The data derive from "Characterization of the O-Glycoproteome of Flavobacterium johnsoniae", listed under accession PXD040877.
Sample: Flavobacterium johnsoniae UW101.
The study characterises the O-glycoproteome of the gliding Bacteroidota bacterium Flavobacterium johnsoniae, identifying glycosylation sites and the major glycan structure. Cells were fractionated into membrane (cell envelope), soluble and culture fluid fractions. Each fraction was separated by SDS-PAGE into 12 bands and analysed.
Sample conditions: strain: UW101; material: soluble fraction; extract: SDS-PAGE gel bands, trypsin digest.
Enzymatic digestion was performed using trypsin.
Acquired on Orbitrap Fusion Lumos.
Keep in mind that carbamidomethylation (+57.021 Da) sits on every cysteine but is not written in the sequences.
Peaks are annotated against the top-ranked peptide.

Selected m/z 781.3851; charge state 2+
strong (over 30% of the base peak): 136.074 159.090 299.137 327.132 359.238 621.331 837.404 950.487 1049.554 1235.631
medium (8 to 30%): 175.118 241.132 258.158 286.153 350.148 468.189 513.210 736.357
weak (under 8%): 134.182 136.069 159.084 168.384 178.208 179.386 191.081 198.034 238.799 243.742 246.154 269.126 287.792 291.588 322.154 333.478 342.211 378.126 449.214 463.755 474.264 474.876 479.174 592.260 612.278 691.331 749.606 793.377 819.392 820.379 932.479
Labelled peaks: 136.074: Y immonium | 159.090: W immonium | 175.118: y1+ | 246.154: y2+ | 258.158: WV-CO internal | 286.153: WV internal | 299.137: a2+ | 322.154: YW-CO internal | 327.132: b2+ | 342.211: y3-NH3+ | 350.148: YW internal | 359.238: y3+ | 378.126: DFD internal | 449.214: YWV internal | 474.264: y4+ | 479.174: TDFD internal | 513.210: b3+ | 612.278: b4+ | 621.331: y5+ | 691.331: y11-NH3++ | 736.357: y6+ | 819.392: y7-H2O+ | 820.379: y7-NH3+ | 837.404: y7+ | 932.479: y8-H2O+ | 950.487: y8+ | 1049.554: y9+ | 1235.631: y10+
Best hit: YYWVITDFDIAR, confident
Modifications: none | Formula: C76H104N16O20 | Mass error: -3.6 ppm | Order taken from the database: none